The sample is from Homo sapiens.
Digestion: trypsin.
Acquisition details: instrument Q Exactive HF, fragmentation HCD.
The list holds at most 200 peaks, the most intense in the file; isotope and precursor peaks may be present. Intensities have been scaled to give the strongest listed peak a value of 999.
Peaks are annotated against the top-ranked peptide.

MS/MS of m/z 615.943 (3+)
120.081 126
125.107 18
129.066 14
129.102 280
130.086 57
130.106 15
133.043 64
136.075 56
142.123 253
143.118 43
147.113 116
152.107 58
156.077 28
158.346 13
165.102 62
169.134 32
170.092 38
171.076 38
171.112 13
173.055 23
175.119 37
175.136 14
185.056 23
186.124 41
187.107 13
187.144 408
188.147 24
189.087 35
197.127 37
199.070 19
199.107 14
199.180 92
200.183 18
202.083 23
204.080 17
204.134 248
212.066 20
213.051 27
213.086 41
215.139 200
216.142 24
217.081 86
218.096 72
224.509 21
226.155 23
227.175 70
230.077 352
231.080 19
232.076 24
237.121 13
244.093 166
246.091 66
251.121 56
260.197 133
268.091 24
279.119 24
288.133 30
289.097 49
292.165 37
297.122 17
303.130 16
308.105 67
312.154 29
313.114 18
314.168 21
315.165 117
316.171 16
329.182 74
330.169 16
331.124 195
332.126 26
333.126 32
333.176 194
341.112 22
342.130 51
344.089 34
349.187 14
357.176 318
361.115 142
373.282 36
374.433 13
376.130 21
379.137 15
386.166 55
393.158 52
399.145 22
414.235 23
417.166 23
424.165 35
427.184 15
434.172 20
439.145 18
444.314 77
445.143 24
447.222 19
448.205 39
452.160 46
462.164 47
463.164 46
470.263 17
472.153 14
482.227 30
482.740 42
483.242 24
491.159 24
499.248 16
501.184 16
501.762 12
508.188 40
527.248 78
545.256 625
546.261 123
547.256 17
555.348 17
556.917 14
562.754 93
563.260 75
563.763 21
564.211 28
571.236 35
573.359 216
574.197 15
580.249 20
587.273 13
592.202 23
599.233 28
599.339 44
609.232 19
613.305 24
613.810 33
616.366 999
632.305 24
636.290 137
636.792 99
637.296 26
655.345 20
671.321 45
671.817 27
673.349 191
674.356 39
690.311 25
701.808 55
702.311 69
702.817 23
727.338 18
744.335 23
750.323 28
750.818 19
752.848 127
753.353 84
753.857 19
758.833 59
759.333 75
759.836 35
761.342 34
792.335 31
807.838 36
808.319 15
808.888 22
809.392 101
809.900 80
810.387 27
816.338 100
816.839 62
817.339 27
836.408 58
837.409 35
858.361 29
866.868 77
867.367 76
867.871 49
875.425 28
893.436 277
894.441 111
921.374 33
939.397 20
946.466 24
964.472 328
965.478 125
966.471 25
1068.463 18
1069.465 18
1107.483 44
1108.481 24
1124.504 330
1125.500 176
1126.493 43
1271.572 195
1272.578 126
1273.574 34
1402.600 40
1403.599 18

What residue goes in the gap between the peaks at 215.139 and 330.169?
Delta = 115.030; match: aspartate (D) (residue mass 115.027).

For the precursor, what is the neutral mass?
1844.807 Da; that is (m/z − 1.00728) times 3.

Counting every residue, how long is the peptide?
Residue count: 16.

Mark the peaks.
147.11 y1, 204.13 y2, 333.18 y3, 448.21 y4, 545.26 y5, 673.35 y6, 836.41 y7, 893.44 y8, 447.22 y8++, 964.47 y9, 482.74 y9++, 1124.50 y10, 562.75 y10++, 1271.57 y11, 636.29 y11++, 1402.60 y12, 701.81 y12++, 758.83 y13++, 816.34 y14++, 866.87 y15++, 215.14 b2, 330.17 b3, 129.10 y1-H2O, 130.09 y1-NH3, 186.12 y2-H2O, 187.11 y2-NH3, 315.17 y3-H2O, 527.25 y5-H2O, 655.35 y6-H2O, 875.43 y8-H2O, 946.47 y9-H2O, 1107.48 y10-NH3, 750.32 y13-NH3++, 807.84 y14-NH3++, 858.36 y15-NH3++, 197.13 b2-H2O, 312.15 b3-H2O, 427.18 b4-NH3, 187.14 a2, 129.07 internal AG, 189.09 internal TD-CO, 199.07 internal TD-H2O, 202.08 internal DN-CO, 204.08 internal C[Carbamidomethyl]A-CO, 213.09 internal PD, 217.08 internal TD, 218.10 internal NM-CO, 226.16 internal KP, 230.08 internal DN, 232.08 internal C[Carbamidomethyl]A, 246.09 internal NM, 289.10 internal C[Carbamidomethyl]AG, 292.17 internal YK, 308.11 internal FC[Carbamidomethyl], 313.11 internal TDN-H2O, 331.12 internal TDN, 342.13 internal PDE, 349.19 internal GYK, 361.12 internal DNM, 393.16 internal NMF, 439.15 internal MFC[Carbamidomethyl], 452.16 internal C[Carbamidomethyl]AGY, 462.16 internal TDNM, 508.19 internal DNMF, 120.08 Imm-F, 133.04 Imm-C(cam), 136.08 Imm-Y, 130.11 y1-H2O isotope, 188.15 a2 isotope, 216.14 b2 isotope, 231.08 internal DN isotope, 316.17 y3-H2O isotope, 332.13 internal TDN isotope, 483.24 y9++ isotope, 546.26 y5 isotope, 563.26 y10++ isotope, 563.76 y10++ 2nd isotope, 636.79 y11++ isotope, 637.30 y11++ 2nd isotope, 674.36 y6 isotope, 702.31 y12++ isotope, 702.82 y12++ 2nd isotope, 750.82 y13-NH3++ isotope, 759.33 y13++ isotope, 759.84 y13++ 2nd isotope, 816.84 y14++ isotope, 817.34 y14++ 2nd isotope, 837.41 y7 isotope, 867.37 y15++ isotope, 867.87 y15++ 2nd isotope, 894.44 y8 isotope, 965.48 y9 isotope, 1108.48 y10-NH3 isotope, 1125.50 y10 isotope, 1272.58 y11 isotope, 1273.57 y11 2nd isotope, 1403.60 y12 isotope

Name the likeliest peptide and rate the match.
ITDNMFC[Carbamidomethyl]AGYKPDEGK (prob. 0.99)

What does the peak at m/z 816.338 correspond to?
m/z 816.338 is identified as y14++, representing the last 14 residues (DNMFCAGYKPDEGK), charge 2+.

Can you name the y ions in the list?
y1, y2, y3, y4, y5, y6, y7, y8, y9, y10, y11, y12, y13, y14 and y15.

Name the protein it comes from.
Prothrombin (F2, P00734), residues 544 to 559.

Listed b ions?
b2 and b3.